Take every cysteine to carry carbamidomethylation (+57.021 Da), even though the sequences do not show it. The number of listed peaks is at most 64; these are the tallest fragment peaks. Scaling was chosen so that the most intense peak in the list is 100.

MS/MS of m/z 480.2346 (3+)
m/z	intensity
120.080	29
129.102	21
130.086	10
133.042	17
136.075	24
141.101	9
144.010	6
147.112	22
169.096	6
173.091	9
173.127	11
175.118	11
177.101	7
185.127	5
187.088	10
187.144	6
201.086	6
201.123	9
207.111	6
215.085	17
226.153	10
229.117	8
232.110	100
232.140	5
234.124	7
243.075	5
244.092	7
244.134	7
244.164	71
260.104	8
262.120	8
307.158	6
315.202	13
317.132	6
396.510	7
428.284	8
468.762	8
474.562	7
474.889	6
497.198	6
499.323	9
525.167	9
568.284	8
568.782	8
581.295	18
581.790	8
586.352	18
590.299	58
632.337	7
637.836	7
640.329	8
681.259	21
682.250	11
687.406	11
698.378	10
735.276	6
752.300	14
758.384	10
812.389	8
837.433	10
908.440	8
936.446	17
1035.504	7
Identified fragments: y(1) +K (147.112); y(2) +P (244.164); y(3) +A (315.202); y(4) +L (428.284); y(5) +A (499.323); y(6) +S (586.352); y(7) +T (687.406); y(13)^2 (590.299); b(2) +CV (260.104); b(3) +G (317.132); b(5) +GE[+21.9819] (525.167); b(7) +VG (681.259); b(8) +A (752.300); y(1)-18 (129.102); y(1)-17 (130.086); y(2)-18 (226.153); y(13)-18^2 (581.295); y(13)-17^2 (581.790); a(1) (133.042); a(2) (232.110); precursor-17^3 (474.562); int. AP-28 (141.101); int. AP (169.096); int. AT (173.091); int. AL (185.127)
Rank 1: CVGGEVGATSALAPK plus a sodium ion in place of a proton (+21.982 Da), site not determined (prob. 90%)
Source protein: Large ribosomal subunit protein uL11 (rpl-12, P61866)
Position in protein: 17-31

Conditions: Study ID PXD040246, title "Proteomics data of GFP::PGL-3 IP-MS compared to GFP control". Organism: Caenorhabditis elegans. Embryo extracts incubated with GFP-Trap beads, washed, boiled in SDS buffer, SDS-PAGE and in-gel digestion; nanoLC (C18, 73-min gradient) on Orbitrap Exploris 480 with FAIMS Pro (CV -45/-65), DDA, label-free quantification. Experimental condition: material: embryos; treatment: heat stress (26 °C); extract: GFP-Trap immunoprecipitation. The protease here was trypsin. Setup: Orbitrap Exploris 480, HCD.